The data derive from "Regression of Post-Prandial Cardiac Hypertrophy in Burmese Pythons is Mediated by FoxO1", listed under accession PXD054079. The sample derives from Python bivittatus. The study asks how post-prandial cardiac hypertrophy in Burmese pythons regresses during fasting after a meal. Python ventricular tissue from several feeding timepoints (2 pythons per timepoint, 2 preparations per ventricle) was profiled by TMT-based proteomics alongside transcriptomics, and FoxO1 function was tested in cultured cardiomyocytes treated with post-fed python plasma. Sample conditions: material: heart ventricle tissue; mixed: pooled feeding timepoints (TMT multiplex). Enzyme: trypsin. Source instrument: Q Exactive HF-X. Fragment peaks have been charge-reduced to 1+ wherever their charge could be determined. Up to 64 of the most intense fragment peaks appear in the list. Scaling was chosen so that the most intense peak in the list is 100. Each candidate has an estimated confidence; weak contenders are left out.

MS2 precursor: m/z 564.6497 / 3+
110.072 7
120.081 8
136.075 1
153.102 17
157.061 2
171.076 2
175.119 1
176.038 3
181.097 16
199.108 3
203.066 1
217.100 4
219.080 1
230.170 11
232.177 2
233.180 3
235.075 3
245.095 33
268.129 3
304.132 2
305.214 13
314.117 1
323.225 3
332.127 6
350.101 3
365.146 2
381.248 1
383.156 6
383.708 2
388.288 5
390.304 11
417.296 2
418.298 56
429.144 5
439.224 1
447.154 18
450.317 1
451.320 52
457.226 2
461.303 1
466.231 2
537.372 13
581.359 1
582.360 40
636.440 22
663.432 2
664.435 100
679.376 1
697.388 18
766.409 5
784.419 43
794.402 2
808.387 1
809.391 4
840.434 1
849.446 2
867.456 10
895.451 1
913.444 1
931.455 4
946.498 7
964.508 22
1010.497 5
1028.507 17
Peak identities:
m/z 664.435: b3
m/z 418.298: b1
m/z 451.320: y1
m/z 784.419: y4
m/z 582.360: y2
m/z 245.095: internal-PM(ox)
m/z 636.440: a3
m/z 964.508: y6-CH4SO
m/z 447.154: internal-PM(ox)SD
m/z 697.388: y3
m/z 1028.507: y6
m/z 537.372: a2
m/z 305.214: whole tag
m/z 390.304: a1
m/z 867.456: y5-CH4SO
m/z 120.081: F immonium
m/z 332.127: internal-PM(ox)S
m/z 766.409: y4-H2O
m/z 1010.497: y6-H2O
m/z 217.100: internal-PM(ox)-CO
m/z 931.455: y5
m/z 235.075: internal-M(ox)S
m/z 350.101: internal-M(ox)SD
m/z 383.708: y4-H2O^2+
m/z 457.226: y5-H2O^2+
m/z 466.231: y5^2+
m/z 203.066: internal-SD
m/z 314.117: internal-PM(ox)S-H2O
m/z 679.376: y3-H2O
m/z 913.444: y5-H2O
Peptide: (tmtpro)-LFVPM(ox)SDMK(tmtpro) - confident
Modifications: a TMTpro tag on the N-terminus, oxidation on M5 and a TMTpro tag on K9; Elemental formula: C64[13C]14H128N12[15N]4O20S2; Calculated mass: 1690.9283 Da; Matched intensity: 81%; Source protein: Titin (TTN, A0A9F5I8Y1); Protein's organism: Python bivittatus